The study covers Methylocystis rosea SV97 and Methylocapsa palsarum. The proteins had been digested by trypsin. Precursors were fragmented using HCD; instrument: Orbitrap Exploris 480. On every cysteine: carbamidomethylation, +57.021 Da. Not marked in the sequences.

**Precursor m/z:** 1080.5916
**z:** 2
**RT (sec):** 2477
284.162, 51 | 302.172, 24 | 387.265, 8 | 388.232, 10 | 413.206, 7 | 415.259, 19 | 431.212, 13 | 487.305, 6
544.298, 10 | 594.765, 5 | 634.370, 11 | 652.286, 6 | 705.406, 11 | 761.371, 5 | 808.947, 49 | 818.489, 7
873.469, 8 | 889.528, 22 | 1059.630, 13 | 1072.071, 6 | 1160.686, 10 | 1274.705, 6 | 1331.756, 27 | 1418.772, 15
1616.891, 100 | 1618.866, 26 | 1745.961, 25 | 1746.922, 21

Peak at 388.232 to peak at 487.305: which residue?
gap=99.073; residue=valine (V); residue mass=99.068

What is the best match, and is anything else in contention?
1. STLIEPTSGNTGIALAFVAAAR 99%

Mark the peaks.
y4: 388.23
y5: 487.31
y6: 634.37
y7: 705.41
y8: 818.49
y9: 889.53
y11: 1059.63
y12: 1160.69
y13: 1274.71
y14: 1331.76
y15: 1418.77
y17: 1616.89
y17++: 808.95
y18++: 873.47
b3: 302.17
b4: 415.26
b5: 544.30
b3-H2O: 284.16
a4: 387.27
precursor-NH3++: 1072.07

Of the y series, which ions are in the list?
y4, y5, y6, y7, y8, y9, y11, y12, y13, y14, y15, y17 and y18.

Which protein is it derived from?
cysteine synthase (SAMN05444581_10853, A0A1I3ZMD9, Methylocapsa palsarum), residues 88 to 109.

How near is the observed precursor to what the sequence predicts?
The computed m/z is 1080.5866; the error is therefore +4.6 ppm.

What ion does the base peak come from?
The peak at m/z 1616.891 belongs to y17, i.e. the last 17 residues (PTSGNTGIALAFVAAAR), charge 1+.